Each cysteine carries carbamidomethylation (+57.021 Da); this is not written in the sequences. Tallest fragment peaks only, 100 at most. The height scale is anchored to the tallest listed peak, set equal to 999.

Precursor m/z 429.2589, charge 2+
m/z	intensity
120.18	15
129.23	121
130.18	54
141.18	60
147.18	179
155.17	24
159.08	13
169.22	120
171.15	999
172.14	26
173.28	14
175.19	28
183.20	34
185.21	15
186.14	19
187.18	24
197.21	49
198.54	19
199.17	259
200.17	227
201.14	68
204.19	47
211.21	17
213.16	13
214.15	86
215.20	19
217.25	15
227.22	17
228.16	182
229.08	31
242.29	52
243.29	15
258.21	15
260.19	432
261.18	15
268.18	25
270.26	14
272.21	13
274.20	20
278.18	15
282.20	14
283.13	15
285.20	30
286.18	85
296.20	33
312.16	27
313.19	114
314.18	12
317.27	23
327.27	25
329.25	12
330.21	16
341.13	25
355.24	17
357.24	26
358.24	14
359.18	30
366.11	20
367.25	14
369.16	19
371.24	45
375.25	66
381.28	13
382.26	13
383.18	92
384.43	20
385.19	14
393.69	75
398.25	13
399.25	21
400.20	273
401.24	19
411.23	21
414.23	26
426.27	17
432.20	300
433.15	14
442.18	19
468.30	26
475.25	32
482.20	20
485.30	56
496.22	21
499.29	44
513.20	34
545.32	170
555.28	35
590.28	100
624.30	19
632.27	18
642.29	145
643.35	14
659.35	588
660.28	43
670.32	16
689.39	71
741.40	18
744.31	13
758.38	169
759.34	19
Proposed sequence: VVNIGDIK
Conf.: high
Mods: none; Formula: C38H68N10O12; Matched intensity: 54%; Measured neutral mass: 856.503 Da
Peak assignments: {"y1": 147.18, "a2": 171.15, "b2": 199.17, "y2": 260.19, "a3": 285.20, "b3-NH3": 296.20, "b3": 313.19, "y3-H2O": 357.24, "y3": 375.25, "y4-H2O": 414.23, "y4": 432.20, "y4+i": 433.15, "y5": 545.32, "y6-NH3": 642.29, "y6-NH3+i": 643.35, "y6": 659.35, "y6+i": 660.28, "y7": 758.38, "y7+i": 759.34}

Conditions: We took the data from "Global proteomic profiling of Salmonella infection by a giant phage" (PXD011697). In terms of species, the sample is from Salmonella phage SPN3US. The sample: material: cells; medium: M9CA medium with glucose. The peptides come from proteins digested with trypsin. Tandem mass spectra were obtained on Orbitrap Fusion Lumos. Low-resolution MS/MS; allow 0.5 m/z on fragment masses.